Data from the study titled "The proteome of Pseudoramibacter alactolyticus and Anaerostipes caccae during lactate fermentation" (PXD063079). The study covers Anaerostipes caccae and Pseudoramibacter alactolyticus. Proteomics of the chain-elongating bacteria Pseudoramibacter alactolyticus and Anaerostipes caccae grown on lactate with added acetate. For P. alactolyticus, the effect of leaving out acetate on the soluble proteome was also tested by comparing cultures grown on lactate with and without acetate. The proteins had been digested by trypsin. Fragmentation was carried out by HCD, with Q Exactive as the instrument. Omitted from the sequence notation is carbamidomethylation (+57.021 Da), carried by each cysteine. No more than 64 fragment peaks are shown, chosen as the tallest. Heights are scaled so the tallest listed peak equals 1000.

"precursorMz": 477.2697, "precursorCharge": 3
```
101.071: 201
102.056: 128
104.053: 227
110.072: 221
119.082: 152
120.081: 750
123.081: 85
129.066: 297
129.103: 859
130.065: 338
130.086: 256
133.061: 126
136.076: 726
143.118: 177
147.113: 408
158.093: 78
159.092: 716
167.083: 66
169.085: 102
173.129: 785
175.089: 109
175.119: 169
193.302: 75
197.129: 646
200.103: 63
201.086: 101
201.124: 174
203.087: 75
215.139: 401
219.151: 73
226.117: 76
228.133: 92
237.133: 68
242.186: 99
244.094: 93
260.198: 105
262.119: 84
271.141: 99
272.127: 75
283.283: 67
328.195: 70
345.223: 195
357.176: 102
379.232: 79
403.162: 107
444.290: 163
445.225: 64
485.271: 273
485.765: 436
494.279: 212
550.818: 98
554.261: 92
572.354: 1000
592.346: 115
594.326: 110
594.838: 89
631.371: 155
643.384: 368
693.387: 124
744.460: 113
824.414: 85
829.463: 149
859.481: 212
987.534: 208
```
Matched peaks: 147.113 is y1 +K, 260.198 is y2 +L, 631.371 is y5 +QDK, 744.460 is y6 +L, 859.481 is y7 +D, 987.534 is y8 +Q, 494.279 is y8^2, 550.818 is y9^2 +I, 594.326 is y10^2 +S, 129.103 is y1-18, 130.086 is y1-17, 242.186 is y2-18, 485.271 is y8-18^2, 485.765 is y8-17^2, 102.056 is a1, 215.139 is a2, 357.176 is IQD internal, 101.071 is Imm-Q
Proposed sequence: EISIQDLQDKLK
Probability: 0.99
Molecular formula: C62H108N16O22
Calculated monoisotopic mass: 1428.7824 Da
Precursor error: +3.4 ppm
Share of listed intensity explained: 31%
Residues whose order the peaks leave open: E1-I2, Q8-K10